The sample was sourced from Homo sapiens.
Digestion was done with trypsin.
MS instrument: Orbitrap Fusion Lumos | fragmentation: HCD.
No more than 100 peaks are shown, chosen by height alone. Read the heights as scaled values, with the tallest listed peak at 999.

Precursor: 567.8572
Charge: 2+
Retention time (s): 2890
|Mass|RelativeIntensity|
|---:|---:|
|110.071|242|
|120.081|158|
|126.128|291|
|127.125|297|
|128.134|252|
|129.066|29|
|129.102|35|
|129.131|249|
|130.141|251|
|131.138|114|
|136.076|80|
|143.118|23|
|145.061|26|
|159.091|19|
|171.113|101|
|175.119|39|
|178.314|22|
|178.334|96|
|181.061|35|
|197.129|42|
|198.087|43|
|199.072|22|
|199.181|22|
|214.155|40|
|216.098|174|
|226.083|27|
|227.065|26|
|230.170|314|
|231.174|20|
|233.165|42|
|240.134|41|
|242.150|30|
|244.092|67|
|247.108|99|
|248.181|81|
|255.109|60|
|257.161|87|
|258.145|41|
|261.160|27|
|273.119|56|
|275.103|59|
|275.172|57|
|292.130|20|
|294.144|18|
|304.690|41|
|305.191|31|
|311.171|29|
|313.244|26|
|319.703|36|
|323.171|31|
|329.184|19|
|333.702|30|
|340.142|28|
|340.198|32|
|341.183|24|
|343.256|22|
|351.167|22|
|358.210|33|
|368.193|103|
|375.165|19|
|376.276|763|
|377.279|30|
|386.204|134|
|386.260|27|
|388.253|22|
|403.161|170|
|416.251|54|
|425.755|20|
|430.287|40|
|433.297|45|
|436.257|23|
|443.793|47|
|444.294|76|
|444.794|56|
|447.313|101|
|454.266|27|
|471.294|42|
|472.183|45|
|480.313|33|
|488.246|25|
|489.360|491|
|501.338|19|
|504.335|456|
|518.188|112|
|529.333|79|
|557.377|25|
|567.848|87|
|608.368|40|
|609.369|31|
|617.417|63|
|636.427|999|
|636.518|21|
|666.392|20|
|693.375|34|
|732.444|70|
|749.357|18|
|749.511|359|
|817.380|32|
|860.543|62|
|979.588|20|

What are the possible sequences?
LGSQIFIK(+229.16)
Conf.: 0.99
Lower-ranked matches: none

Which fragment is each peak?
imm(F) 120.081 | reporter 126.128 | reporter 127.125 | reporter 128.134 | reporter 129.131 | reporter 130.141 | reporter 131.138 | a2+ 143.118 | internal GS 145.061 | b2+ 171.113 | internal SQ-H2O 198.087 | internal QI-CO 214.155 | internal SQ 216.098 | cleaved tag 230.170 | cleaved tag M+1 231.174 | internal IF-CO 233.165 | b3-H2O+ 240.134 | internal QI 242.150 | internal GSQ-H2O 255.109 | b3+ 258.145 | internal IF 261.160 | internal GSQ 273.119 | internal SQI-H2O 311.171 | internal SQI 329.184 | a4+ 358.210 | b4-H2O+ 368.193 | y1+ 376.276 | y1+ M+1 377.279 | b4+ 386.204 | y2+ 489.360 | y3+ 636.427 | y4+ 749.511 | y5-NH3+ 860.543

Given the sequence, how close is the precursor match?
The theoretical value, m/z 567.8578, yields a relative error of -1.1 ppm.